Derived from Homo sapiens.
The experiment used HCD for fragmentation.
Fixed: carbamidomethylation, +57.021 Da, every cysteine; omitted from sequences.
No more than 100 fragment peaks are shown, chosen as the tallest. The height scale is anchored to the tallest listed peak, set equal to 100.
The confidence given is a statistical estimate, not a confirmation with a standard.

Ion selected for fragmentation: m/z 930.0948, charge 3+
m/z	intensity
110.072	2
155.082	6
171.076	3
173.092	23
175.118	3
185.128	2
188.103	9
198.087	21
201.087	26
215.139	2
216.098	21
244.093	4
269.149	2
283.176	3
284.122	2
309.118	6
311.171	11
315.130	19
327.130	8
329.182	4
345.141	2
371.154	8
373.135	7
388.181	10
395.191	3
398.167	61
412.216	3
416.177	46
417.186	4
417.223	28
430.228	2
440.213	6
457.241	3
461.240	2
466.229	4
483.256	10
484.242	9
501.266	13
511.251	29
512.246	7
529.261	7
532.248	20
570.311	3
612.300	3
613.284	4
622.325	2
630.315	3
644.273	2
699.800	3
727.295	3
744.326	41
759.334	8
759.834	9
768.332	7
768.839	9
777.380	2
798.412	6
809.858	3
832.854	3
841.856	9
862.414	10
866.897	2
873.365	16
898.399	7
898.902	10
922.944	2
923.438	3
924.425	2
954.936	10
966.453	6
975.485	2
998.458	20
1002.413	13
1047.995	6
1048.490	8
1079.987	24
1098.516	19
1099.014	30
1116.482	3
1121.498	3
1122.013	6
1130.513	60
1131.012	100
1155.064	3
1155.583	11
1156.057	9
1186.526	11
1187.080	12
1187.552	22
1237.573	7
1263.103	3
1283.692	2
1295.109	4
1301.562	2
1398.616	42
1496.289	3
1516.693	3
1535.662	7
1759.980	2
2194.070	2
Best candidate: AENTITYSLLM[Oxidation]HPDALEEPDDQNR, firm
Modifications: oxidation on M11; Bond coverage: 19 of 23; Organism: Homo sapiens; Precursor neutral mass: 2787.263 Da; Order taken from the database: A1-E2, A15-L16, P19-D20, Q22-N23
Annotated peaks: 110.072 immonium H, 173.092 a2, 175.118 y1, 185.128 AL internal, 188.103 NT-CO internal, 198.087 NT-H2O internal, 201.087 b2, 215.139 TI internal, 216.098 NT internal, 244.093 EN internal, 284.122 PDA internal, 311.171 NTI-H2O internal, 315.130 b3, 327.130 ENT-H2O internal, 329.182 NTI internal, 345.141 ENT internal, 388.181 a4, 398.167 b4-H2O, 416.177 b4, 417.223 y3, 430.228 NTIT internal, 461.240 SLLM[Oxidation] internal, 501.266 a5, 511.251 b5-H2O, 529.261 b5, 532.248 y4, 612.300 b6-H2O, 613.284 b6-NH3, 630.315 b6, 699.800 y12^2, 727.295 y6-NH3, 744.326 y6, 759.334 y13-H2O^2, 759.834 y13-NH3^2, 768.332 y13^2, 768.839 y13^2 isotope, 809.858 y14-CH4SO^2, 832.854 y14-H2O^2, 841.856 y14^2, 873.365 y7, 898.399 y15^2, 898.902 y15^2 isotope, 922.944 y16-CH4SO^2, 923.438 y16-CH4SO^2 isotope, 924.425 precursor-NH3^3, 954.936 y16^2, 966.453 y17-CH4SO^2, 975.485 b9-H2O, 998.458 y17^2, 1002.413 y8, 1047.995 y18-CH4SO^2, 1048.490 y18-CH4SO^2 isotope, 1079.987 y18^2, 1098.516 y19-CH4SO^2, 1099.014 y19-CH4SO^2 isotope, 1121.498 y19-H2O^2, 1122.013 y19-NH3^2, 1130.513 y19^2, 1131.012 y19^2 isotope, 1186.526 y10, 1237.573 y21^2, 1301.562 y11, 1398.616 y12, 1535.662 y13